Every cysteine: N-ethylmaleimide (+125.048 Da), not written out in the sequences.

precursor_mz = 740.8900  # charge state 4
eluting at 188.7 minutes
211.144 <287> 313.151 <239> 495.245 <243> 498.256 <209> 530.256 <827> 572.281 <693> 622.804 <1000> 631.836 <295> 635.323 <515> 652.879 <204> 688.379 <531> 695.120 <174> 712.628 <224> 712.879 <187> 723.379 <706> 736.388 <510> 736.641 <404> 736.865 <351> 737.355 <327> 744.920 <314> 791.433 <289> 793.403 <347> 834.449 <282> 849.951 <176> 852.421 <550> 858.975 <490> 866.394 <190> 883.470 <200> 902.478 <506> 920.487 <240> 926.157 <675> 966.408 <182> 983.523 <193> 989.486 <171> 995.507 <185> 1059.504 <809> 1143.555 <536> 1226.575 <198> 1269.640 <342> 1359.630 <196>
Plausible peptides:
* (ac)-AAAGFEHRLPGLLIIDTPGHESFSNLR 0.80
* another sequence or form 0.20
Measured neutral mass: 2959.531 Da
Peaks accounted for: 211.144 internal LP, 313.151 b4, 495.245 y8++, 498.256 b9++, 572.281 y10++, 622.804 y11++, 631.836 b12++, 688.379 b13++, 712.628 y26++++, 712.879 y26++++ isotope, 723.379 y6, 736.388 precursor-H2O++++, 736.641 precursor-NH3++++, 736.865 y13++, 744.920 b14++, 791.433 y21+++, 793.403 y14++, 834.449 y22+++, 849.951 y15++, 852.421 y7, 858.975 b16++, 883.470 y23+++, 902.478 y24+++, 926.157 y25+++, 983.523 y18++, 989.486 y8, 995.507 b9, 1143.555 y10, 1359.630 y12

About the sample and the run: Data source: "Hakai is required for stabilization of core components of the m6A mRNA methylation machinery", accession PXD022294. Origin (species): Drosophila melanogaster. Experimental condition: strain: S2R+; material: cells; genotype: control knockdown (lacZ dsRNA). Proteins were subjected to digestion with trypsin. MS/MS on Q Exactive Plus, fragmentation by HCD.